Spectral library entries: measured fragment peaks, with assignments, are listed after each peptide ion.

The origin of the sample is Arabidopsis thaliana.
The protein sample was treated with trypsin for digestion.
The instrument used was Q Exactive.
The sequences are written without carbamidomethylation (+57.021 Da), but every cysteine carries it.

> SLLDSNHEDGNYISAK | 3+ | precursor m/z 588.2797
541.752[356]
559.233[130]
567.264[236] y10++
581.337[77] y5
591.283[663]
640.815[650]
659.287[93] y12-NH3++
667.806[373] y12++
708.311[70]
716.317[193] y13-H2O++
717.321[199]
725.316[750] y13++
733.854[906]
752.392[147] y7
772.849[369] y14-H2O++
781.856[1000] y14++
789.382[112]
853.384[95]
867.417[174] y8
982.391[196]
996.468[364] y9
1082.486[364]
1145.448[339]
1181.557[307]
Estimated confidence: 99%

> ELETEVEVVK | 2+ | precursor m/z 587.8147
402.174[97]
437.204[72]
474.293[92] y4
498.227[96]
541.748[412]
567.259[94]
573.363[223] y5
581.349[87]
591.283[749]
640.814[554]
702.404[131] y6
716.329[117]
725.334[237]
733.855[1000]
781.854[264]
785.451[146] y7-H2O
792.396[81]
803.453[465] y7
853.383[181]
914.490[94] y8-H2O
924.428[76]
932.491[320] y8
989.770[81]
1082.485[299]
1121.604[107]
1181.547[170]
1299.029[120]
Estimated confidence: 99%

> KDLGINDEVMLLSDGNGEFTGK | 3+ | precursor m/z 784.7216
452.247[144] y4
492.757[47] b9++
527.315[57] b5
543.169[29]
581.298[39] y5
589.221[31]
638.319[83] y6
752.360[52] y7
756.390[49] b7
776.411[94]
809.380[345] y8
871.419[34]
885.430[226] b8
905.951[47]
924.405[353] y9
933.971[502]
984.501[766] b9
990.512[261]
993.429[111] y10-H2O
1011.438[1000] y10
1047.052[235]
1097.529[107] b10-H2O
1107.511[101] y11-NH3
1115.539[933] b10
1124.525[493] y11
1228.629[567] b11
1237.607[152] y12
Estimated confidence: 99%